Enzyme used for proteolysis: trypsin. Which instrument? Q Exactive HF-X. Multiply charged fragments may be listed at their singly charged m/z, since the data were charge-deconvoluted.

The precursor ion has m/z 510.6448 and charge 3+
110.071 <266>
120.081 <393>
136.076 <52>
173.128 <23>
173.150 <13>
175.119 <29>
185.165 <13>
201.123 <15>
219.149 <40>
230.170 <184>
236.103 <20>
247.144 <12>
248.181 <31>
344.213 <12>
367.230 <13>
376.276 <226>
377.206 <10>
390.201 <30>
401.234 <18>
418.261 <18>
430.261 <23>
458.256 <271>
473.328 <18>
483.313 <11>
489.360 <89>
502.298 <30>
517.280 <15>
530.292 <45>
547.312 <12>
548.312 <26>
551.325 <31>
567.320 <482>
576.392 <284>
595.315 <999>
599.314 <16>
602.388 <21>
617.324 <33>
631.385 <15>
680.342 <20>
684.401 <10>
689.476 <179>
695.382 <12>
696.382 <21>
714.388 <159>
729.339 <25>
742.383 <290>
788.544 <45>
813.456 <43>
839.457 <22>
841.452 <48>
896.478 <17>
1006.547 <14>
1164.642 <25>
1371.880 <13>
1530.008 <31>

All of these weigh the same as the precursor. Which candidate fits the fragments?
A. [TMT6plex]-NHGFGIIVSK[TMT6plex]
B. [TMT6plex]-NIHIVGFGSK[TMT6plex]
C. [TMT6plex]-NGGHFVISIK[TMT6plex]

C - [TMT6plex]-NGGHFVISIK[TMT6plex].

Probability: 99%
Peak identities:
- 376.276: y(1) +K[TMT6plex]
- 489.360: y(2) +I
- 576.392: y(3) +S
- 689.476: y(4) +I
- 788.544: y(5) +V
- 344.213: b(1) +[TMT6plex]-N
- 401.234: b(2) +G
- 458.256: b(3) +G
- 595.315: b(4) +H
- 742.383: b(5) +F
- 841.452: b(6) +V
- 430.261: a(3)
- 567.320: a(4)
- 714.388: a(5)
- 813.456: a(6)
- 173.128: internal IS-CO
- 201.123: internal IS
- 219.149: internal FV-CO
- 247.144: internal FV
- 110.071: immonium H
- 120.081: immonium F
- 230.170: tag ion